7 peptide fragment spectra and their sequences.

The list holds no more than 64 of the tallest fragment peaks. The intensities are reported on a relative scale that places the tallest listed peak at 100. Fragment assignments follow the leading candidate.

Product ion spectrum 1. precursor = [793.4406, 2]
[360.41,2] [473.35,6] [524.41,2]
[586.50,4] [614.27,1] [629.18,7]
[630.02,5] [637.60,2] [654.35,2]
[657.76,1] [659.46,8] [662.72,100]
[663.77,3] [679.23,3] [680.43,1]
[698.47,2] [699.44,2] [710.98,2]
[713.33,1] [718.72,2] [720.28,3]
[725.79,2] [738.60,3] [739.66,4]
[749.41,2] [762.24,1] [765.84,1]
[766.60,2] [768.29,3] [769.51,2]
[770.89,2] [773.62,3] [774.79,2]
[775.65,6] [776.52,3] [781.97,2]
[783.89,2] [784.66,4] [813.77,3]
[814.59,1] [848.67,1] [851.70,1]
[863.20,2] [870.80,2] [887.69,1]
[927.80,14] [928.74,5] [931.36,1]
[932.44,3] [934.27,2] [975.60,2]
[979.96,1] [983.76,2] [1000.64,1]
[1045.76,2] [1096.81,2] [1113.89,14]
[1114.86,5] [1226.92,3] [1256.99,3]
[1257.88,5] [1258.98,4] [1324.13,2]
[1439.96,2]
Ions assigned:
586.50: y6
813.77: y8 +NI
927.80: y9 +N
1113.89: y10 +W
662.72: y12²⁺ +PL
720.28: y13²⁺ +D
659.46: b5
773.62: b6 +N
784.66: parent-H2O²⁺
814.59: y8 M+1
928.74: y9 M+1
1114.86: y10 M+1
Best hit: FDPLWNNIILGGVK
Confidence: 0.99
Close rivals: none
Molecular formula: C76H116N18O19

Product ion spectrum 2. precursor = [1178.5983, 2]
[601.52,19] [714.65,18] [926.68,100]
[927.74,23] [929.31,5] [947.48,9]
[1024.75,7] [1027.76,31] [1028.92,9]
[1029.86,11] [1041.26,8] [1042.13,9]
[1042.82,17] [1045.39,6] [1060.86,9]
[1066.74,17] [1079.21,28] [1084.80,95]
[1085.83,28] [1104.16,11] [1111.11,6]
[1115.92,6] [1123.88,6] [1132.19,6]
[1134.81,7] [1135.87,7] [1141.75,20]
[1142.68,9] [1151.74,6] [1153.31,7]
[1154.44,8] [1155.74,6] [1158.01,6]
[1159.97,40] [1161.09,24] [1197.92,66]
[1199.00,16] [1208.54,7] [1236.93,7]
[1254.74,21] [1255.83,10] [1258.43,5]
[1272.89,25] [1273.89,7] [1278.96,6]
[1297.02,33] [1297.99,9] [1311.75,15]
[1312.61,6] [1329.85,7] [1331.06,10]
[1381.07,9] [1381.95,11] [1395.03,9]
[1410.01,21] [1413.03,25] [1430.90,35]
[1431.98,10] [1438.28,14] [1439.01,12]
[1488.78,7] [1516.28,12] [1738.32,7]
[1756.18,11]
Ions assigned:
601.52: y5
714.65: y6 +L
926.68: y8 +PD
1027.76: y9 +T
1084.80: y10 +G
1197.92: y11 +L
1297.02: y12 +V
1410.01: y13 +L
947.48: b10
1272.89: b13 +LVL
1329.85: b14 +G
1430.90: b15 +T
1756.18: b18 +PDL
1066.74: y10-H2O
1278.96: y12-H2O
1141.75: b12-H2O
927.74: y8 M+1
1028.92: y9 M+1
1085.83: y10 M+1
1142.68: b12-H2O M+1
1199.00: y11 M+1
1273.89: b13 M+1
1297.99: y12 M+1
1431.98: b15 M+1
Best hit: TAEAGAEDTTLVLGTPDLPELSR
Confidence: 0.90
Close rivals: none
Molecular formula: C100H166N26O39 | Organism: Selaginella moellendorffii

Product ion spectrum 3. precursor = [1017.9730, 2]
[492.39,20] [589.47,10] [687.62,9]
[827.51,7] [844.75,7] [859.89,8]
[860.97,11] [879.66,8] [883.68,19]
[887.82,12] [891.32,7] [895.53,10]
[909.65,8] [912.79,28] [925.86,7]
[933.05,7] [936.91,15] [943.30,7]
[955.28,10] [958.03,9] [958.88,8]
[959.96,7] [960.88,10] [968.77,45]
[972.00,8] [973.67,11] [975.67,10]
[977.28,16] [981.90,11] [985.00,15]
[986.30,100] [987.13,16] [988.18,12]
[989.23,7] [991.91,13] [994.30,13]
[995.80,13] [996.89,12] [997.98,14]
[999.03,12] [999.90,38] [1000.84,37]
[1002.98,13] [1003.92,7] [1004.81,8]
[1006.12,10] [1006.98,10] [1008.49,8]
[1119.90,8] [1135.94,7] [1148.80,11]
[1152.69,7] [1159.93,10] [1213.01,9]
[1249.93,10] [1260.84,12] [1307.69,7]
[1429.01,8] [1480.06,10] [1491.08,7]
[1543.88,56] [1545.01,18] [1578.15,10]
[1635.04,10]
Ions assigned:
492.39: y4
883.68: y7 +YLD
1159.93: y9 +M[Oxidation]E
1260.84: y10 +T
1491.08: y12 +TE
1635.04: y14 +GS
968.77: y17²⁺ +PGF
1152.69: b11
1429.01: b13 +YL
1543.88: b14 +D
589.47: y5-H2O
1545.01: b14 M+1
Best hit: VPGFGSTETM[Oxidation]EYLDPTFK
Confidence: 0.99
Close rivals: none
Molecular formula: C92H135N19O31S

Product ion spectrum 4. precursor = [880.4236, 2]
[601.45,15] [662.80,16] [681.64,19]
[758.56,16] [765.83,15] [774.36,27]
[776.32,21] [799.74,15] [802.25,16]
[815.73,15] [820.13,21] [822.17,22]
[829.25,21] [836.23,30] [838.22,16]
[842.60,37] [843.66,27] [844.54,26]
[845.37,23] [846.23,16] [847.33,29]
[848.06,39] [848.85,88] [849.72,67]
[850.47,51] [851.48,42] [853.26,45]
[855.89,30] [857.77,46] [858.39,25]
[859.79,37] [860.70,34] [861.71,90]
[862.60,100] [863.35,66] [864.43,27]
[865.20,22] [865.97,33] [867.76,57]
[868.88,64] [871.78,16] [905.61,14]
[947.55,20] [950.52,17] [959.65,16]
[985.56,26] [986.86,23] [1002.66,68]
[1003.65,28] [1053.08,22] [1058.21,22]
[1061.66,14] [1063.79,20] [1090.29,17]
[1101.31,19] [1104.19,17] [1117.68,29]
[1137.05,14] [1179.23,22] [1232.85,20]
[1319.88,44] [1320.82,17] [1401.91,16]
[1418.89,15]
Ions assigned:
848.85: y8
905.61: y9 +G
1002.66: y10 +P
1117.68: y11 +D
1232.85: y12 +D
1319.88: y13 +S
1418.89: y14 +V
758.56: b7
1401.91: y14-NH3 or a14
871.78: parent-H2O²⁺
1003.65: y10 M+1
1320.82: y13 M+1
Best hit: IVEVSDDPGNSSNDLAK
Confidence: 0.99
Close rivals: none
Molecular formula: C72H118N20O31

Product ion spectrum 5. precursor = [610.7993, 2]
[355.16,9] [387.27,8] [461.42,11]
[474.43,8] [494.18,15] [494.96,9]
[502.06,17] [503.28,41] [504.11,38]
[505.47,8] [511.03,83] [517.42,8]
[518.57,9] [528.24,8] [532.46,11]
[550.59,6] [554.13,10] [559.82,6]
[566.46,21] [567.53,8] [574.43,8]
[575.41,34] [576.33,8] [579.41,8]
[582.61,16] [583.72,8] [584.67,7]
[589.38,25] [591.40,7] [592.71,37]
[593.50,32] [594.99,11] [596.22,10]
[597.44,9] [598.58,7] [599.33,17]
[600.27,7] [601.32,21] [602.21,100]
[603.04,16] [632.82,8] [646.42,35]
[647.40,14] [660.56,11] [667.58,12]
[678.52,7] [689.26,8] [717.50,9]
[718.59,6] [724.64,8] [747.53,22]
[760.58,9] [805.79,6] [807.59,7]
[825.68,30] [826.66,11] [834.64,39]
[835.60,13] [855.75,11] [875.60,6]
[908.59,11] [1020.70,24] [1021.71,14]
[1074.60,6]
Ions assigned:
461.42: y4
532.46: y5 +A
660.56: y6 +Q
747.53: y7 +S
834.64: y8 +S
1020.70: y9 +W
511.03: y9²⁺
575.41: y10²⁺ +E
387.27: b3 +AEW
474.43: b4 +S
689.26: b6 +SQ
760.58: b7 +A
1074.60: b10 +NSL
602.21: parent-H2O²⁺
835.60: y8 M+1
1021.71: y9 M+1
Best hit: AEWSSQANSLK
Confidence: 0.99
Close rivals: none
Molecular formula: C52H81N15O19

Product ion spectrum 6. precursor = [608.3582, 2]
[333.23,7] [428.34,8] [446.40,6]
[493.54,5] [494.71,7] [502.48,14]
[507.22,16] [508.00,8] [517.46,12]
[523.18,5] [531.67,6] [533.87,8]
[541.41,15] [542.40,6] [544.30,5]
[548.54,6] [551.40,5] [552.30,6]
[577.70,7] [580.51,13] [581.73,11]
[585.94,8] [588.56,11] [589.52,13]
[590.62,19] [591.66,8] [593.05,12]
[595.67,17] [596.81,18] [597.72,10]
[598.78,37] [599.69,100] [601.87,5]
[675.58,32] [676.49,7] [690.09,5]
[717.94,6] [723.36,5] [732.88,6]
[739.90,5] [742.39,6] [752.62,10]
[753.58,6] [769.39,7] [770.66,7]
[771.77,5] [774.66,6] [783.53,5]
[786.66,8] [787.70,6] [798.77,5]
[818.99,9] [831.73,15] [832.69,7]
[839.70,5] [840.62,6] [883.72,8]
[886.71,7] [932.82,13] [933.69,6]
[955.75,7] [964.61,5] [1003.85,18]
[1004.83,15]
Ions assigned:
333.23: y3 +ASR
446.40: y4 +L
517.46: y5 +A
588.56: y6 +A
675.58: y7 +S
774.66: y8 +V
831.73: y9 +G
932.82: y10 +T
1003.85: y11 +A
502.48: y11²⁺
541.41: b6
770.66: b9 +SAA
883.72: b10 +L
752.62: b9-H2O
599.69: parent-H2O²⁺
542.40: b6 M+1
676.49: y7 M+1
832.69: y9 M+1
933.69: y10 M+1
Best hit: VLATGVSAALASR
Confidence: 0.99
Close rivals: none
Molecular formula: C52H94N16O17

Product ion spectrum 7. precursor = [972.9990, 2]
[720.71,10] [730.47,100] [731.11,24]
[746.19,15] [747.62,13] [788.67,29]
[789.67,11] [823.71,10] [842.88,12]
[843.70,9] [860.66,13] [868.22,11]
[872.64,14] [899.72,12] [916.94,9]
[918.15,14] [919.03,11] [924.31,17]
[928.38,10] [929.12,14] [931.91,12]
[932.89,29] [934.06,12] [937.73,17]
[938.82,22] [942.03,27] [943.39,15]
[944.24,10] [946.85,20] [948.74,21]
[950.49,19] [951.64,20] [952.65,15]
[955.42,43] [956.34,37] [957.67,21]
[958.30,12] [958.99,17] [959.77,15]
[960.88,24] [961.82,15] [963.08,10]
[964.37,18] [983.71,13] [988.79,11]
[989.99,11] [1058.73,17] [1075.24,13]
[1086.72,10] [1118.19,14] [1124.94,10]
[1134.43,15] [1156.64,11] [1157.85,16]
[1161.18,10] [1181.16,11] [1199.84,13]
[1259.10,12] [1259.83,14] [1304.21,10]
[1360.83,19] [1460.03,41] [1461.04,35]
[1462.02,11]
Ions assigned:
988.79: y10
1360.83: y14
957.67: b10
1086.72: b11 +E
964.37: parent-H2O²⁺
Best hit: LLETGAGSDIEIGGSLADAR
Confidence: 0.90
Close rivals: none
Molecular formula: C81H137N23O32 | Organism: Selaginella moellendorffii

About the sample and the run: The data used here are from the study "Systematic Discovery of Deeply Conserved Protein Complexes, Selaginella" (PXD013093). Sample from Selaginella moellendorffii. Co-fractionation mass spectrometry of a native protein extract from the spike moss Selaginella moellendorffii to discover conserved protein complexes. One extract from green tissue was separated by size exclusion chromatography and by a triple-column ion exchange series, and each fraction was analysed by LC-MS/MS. Cleavage enzyme: trypsin. Instrument for these spectra: Orbitrap Fusion Lumos. Fragments were measured at unit resolution, so match them within 0.5 m/z.